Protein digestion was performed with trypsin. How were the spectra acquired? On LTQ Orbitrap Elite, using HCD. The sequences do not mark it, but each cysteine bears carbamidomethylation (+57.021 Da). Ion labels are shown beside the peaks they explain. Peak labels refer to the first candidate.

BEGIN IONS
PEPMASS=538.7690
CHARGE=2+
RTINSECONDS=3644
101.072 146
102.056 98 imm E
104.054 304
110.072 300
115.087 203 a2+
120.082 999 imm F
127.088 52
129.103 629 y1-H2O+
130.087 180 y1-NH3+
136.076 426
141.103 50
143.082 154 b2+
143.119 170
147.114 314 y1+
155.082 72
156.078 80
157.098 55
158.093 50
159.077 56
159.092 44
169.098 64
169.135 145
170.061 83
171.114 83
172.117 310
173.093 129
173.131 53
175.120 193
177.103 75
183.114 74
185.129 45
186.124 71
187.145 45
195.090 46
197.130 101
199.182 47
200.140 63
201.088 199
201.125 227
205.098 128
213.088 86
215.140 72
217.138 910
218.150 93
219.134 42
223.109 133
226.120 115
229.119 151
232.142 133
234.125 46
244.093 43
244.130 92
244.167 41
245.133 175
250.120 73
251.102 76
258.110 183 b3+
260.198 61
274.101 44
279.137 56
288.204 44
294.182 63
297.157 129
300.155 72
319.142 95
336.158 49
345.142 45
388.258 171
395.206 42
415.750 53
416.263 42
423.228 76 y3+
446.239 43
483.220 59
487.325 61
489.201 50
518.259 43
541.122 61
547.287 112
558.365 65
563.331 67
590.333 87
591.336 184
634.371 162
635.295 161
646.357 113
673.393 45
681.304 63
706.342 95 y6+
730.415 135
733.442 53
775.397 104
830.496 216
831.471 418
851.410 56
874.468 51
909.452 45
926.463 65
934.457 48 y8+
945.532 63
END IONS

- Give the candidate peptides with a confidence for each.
  AADLAPDFEK (99%)

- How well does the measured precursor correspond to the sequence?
  Theoretical m/z = 538.7666, thus error = +4.5 ppm.

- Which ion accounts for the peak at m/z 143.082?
  It is b2+ at m/z 143.082: the first 2 residues (AA), charge 1+.